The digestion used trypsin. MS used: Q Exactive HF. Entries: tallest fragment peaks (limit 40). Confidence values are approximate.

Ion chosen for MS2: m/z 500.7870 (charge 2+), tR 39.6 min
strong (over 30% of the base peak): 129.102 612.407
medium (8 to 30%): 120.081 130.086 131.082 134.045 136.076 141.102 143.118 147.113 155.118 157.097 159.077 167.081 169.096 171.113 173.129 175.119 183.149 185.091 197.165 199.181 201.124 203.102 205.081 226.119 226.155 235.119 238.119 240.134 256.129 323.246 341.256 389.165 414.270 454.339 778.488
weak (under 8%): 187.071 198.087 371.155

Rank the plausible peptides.
* KVIISAPSAD	very high, 99%

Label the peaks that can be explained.
- 134.045: y1
- 187.071: y2-H2O
- 205.081: y2
- 238.119: SAP-H2O internal
- 256.129: SAP internal
- 323.246: b3-H2O
- 341.256: b3
- 371.155: y4-H2O
- 389.165: y4
- 454.339: b4
- 612.407: b6
- 778.488: b8-H2O

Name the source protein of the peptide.
Glyceraldehyde-3-phosphate dehydrogenase (IFM46972_04506, A0A8H3NNS8, Aspergillus udagawae), residues 157 to 166 (other genes whose proteins hold it: 12).

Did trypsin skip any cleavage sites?
Yes, 1: after K1.

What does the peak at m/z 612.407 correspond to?
The identity of the m/z 612.407 peak is b6: the first 6 residues (KVIISA), charge 1+.